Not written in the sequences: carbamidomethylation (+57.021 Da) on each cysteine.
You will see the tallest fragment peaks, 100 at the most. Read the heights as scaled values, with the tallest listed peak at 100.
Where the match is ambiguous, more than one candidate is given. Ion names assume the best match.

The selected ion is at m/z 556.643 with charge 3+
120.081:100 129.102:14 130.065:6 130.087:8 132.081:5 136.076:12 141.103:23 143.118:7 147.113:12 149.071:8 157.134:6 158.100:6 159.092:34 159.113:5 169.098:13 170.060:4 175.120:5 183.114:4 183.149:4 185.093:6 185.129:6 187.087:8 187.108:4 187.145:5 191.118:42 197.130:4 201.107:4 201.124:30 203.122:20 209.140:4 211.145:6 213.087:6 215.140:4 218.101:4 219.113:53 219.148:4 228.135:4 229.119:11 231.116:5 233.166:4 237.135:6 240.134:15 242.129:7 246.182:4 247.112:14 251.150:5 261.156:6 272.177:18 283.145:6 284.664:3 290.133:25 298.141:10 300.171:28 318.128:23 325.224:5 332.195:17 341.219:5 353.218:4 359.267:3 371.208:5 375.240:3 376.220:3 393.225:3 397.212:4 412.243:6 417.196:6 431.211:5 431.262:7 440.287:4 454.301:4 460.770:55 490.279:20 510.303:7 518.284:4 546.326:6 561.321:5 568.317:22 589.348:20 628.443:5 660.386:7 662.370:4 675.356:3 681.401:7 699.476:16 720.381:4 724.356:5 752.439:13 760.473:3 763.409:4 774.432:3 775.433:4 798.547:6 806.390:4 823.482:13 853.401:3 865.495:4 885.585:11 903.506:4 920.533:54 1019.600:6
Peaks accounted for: 147.11: y1; 261.16: y2; 431.26: y4; 568.32: y5; 284.66: y5^2+; 681.40: y6; 752.44: y7; 823.48: y8; 412.24: y8^2+; 920.53: y9; 460.77: y9^2+; 1019.60: y10; 510.30: y10^2+; 219.11: b2; 332.20: b3; 129.10: y1-H2O; 130.09: y1-NH3; 903.51: y9-NH3; 191.12: a2; 141.10: int. PA-CO; 157.13: int. AL-CO; 169.10: int. PA; 185.13: int. AL; 197.13: int. VP; 203.12: int. MV-CO; 209.14: int. HV-CO; 231.12: int. MV; 237.14: int. HV; 240.13: int. PAA; 251.15: int. IH; 272.18: int. LW-CO; 290.13: int. WM-CO; 300.17: int. LW; 318.13: int. WM; 353.22: int. PAAI; 371.21: int. ALW; 393.23: int. AAIH; 417.20: int. WMV; 431.21: int. LWM; 490.28: int. PAAIH; 589.35: int. PAAIHV; 120.08: immonium F; 159.09: immonium W
Best hit: FALWMVPAAIHVANK
Conf.: confident, 99%
Not ruled out: none in contention
PTMs: none; Elemental formula: C80H122N20O17S; Calculated mass: 1666.9018 Da; Share of listed intensity explained: 69%; Cleavages seen: 11 of 14; Measured neutral mass: 1666.907 Da

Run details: The enzyme used for digestion was trypsin. Fragmentation = HCD.